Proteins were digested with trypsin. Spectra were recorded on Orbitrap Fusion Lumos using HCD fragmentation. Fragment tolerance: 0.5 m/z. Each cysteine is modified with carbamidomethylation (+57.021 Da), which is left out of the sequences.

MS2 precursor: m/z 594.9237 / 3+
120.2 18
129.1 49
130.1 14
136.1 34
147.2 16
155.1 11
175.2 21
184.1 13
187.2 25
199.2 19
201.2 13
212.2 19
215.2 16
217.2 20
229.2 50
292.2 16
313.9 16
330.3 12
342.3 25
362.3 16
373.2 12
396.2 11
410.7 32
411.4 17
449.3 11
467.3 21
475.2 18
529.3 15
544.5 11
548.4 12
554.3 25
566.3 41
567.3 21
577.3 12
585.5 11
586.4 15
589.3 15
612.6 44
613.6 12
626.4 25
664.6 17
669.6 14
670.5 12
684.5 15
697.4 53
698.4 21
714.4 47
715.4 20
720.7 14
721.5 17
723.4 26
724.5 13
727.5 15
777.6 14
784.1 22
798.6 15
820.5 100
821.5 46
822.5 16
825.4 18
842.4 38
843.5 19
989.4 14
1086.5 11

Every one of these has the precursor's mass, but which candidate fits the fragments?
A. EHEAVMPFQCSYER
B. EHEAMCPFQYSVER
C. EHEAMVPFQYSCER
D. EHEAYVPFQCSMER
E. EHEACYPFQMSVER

Which one? A, EHEAVMPFQCSYER. For the b and y ions, the match counts are 10 for A, 3 for B, 8 for C, 4 for D and 4 for E.

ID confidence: 99%
Ion assignments:
m/z 697.4: b6
m/z 714.4: y5
m/z 566.3: b5
m/z 842.4: y6
m/z 136.1: imm Y
m/z 554.3: y4
m/z 698.4: b6 iso1
m/z 175.2: y1
m/z 467.3: y3
m/z 715.4: y5 iso1
m/z 843.5: y6 iso1
m/z 120.2: imm F
m/z 825.4: y6-NH3
m/z 589.3: prec-H2O+++
m/z 989.4: y7
m/z 548.4: b5-H2O
m/z 1086.5: y8
m/z 449.3: b4-H2O or y3-H2O
m/z 396.2: b3